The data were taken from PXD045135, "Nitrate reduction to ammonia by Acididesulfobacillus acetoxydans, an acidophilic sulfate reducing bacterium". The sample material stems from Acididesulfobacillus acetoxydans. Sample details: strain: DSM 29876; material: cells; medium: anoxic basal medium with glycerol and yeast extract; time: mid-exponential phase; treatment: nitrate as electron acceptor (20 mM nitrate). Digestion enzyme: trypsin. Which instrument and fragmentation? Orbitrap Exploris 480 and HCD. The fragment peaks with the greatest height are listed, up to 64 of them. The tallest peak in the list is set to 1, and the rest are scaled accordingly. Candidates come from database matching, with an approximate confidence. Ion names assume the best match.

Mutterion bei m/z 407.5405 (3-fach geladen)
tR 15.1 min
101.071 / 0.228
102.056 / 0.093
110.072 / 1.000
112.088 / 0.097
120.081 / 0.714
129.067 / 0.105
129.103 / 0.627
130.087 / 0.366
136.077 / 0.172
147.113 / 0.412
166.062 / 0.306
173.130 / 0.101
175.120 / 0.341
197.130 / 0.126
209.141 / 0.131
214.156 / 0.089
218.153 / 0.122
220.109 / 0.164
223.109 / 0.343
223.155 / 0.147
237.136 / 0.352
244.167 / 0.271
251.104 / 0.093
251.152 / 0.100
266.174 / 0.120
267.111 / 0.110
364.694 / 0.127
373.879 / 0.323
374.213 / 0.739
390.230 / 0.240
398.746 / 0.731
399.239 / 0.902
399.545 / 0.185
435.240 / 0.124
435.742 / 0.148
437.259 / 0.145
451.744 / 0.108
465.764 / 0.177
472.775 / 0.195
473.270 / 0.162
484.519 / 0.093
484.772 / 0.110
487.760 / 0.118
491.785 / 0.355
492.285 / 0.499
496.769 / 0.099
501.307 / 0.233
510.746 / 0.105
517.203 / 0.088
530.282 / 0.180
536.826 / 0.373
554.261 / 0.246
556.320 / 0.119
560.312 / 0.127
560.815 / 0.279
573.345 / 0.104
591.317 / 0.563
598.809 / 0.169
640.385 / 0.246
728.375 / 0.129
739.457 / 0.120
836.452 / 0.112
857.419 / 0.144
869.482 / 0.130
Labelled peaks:
102.056 imm(E)
110.072 imm(H)
120.081 imm(F)
129.103 y1-H2O+
130.087 y1-NH3+
136.077 imm(Y)
147.113 y1+
173.130 a2+
218.153 y2+
364.694 y6++
510.746 y8++
517.203 internal SYEH
554.261 y9++
591.317 y5+
728.375 y6+
857.419 y7+
ID: LSYEHPEFAK, very high
Modifications: none | Calculated monoisotopic mass: 1219.5873 Da | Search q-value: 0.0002 | Order taken from the database: P6-F8